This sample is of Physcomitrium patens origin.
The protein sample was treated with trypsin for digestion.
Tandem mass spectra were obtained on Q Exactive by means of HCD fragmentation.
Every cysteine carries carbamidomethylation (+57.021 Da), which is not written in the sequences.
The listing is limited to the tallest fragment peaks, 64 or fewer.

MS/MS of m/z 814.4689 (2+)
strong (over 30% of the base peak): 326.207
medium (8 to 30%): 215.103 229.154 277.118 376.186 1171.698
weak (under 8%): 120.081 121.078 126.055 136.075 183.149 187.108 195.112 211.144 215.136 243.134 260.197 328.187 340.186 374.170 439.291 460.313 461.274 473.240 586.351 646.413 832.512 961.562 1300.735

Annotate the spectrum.
260.197: y2, 460.313: y4, 646.413: y6, 832.512: y8, 961.562: y9, 1171.698: y11, 586.351: y11++, 1300.735: y12, 215.103: b2, 328.187: b3, 187.108: a2, 340.186: internal-IEP

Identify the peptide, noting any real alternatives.
1. DVIEPLESVSVSIIK 0.90

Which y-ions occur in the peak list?
y2, y4, y6, y8, y9, y11 and y12.

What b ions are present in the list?
b2 and b3.